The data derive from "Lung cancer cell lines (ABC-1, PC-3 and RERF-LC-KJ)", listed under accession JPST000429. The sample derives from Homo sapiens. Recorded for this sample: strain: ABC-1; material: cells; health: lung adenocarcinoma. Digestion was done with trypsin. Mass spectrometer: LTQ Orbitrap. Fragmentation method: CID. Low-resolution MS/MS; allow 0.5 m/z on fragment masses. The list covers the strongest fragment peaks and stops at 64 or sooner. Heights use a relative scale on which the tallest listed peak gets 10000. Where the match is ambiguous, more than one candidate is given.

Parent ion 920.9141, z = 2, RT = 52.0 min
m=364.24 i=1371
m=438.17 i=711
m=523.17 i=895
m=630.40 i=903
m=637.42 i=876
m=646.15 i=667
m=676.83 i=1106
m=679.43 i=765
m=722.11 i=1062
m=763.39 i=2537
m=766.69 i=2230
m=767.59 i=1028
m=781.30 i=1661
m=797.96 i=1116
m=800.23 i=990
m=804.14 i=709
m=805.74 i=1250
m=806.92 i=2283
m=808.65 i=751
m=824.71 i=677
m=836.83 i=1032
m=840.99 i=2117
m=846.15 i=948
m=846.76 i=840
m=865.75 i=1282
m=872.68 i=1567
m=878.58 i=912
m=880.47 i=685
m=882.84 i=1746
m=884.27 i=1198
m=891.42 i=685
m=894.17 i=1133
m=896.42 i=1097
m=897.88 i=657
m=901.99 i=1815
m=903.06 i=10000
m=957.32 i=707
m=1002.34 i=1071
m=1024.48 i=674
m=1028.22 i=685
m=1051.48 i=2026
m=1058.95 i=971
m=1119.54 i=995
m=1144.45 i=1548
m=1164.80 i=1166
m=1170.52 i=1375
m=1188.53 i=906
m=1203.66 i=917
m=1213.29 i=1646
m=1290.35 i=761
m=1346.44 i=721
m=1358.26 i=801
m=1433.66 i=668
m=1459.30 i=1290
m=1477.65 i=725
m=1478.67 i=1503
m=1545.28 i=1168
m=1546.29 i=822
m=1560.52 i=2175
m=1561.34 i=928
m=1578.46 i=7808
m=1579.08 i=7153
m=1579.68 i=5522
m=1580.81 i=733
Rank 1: ASTVMYHPEGESSTTPF, probability 0.55
Fragment annotation:
y3 364.24
y10 1051.48
y11-H2O 1170.52
y11 1188.53
b14 1477.65
b15 1578.46